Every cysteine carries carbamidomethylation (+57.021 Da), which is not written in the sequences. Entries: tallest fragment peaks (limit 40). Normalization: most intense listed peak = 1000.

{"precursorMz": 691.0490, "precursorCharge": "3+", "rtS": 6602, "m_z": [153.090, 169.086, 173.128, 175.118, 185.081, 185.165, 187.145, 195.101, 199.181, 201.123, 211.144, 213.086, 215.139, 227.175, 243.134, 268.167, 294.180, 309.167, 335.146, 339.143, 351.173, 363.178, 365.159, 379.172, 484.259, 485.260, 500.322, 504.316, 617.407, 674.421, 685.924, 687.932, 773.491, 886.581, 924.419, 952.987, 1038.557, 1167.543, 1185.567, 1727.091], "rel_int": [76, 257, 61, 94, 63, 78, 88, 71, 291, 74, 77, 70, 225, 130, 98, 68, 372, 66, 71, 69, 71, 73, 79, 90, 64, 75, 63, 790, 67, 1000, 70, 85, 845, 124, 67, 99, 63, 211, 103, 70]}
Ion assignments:
m/z 294.180: y2 +FK
m/z 504.316: y4 +PI
m/z 617.407: y5 +L
m/z 674.421: y6 +G
m/z 773.491: y7 +V
m/z 886.581: y8 +I
m/z 227.175: b2 +IL
m/z 485.260: b4 +EE
m/z 1185.567: b10
m/z 1167.543: b10-H2O
m/z 199.181: a2
m/z 187.145: TI-CO internal
m/z 211.144: LP internal
m/z 215.139: TI internal
m/z 243.134: LE internal
m/z 268.167: GLP internal
Best hit: ILEELQNDETIVGLPIFK
ID confidence: 0.90
Other possibilities: none close
Modified residues: none | Precursor mass error: +0.1 ppm | Share of listed intensity explained: 70% | Species: Giardia intestinalis | Order taken from the database: L5-T10, P15-I16, F17-K18

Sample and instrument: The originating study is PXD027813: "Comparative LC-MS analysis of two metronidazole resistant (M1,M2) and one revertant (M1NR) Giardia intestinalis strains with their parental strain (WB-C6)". Species sampled: Giardia lamblia ATCC 50803. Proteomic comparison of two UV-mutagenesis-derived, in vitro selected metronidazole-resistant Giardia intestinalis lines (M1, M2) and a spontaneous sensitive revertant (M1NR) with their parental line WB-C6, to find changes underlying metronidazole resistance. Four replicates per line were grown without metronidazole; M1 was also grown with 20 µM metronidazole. Sample details: material: trophozoite cells; medium: TYI-S-33; strain: WB-C6; genotype: parental, metronidazole sensitive. The enzyme used for digestion was trypsin. Tandem mass spectra were obtained on Q Exactive Plus by means of HCD fragmentation.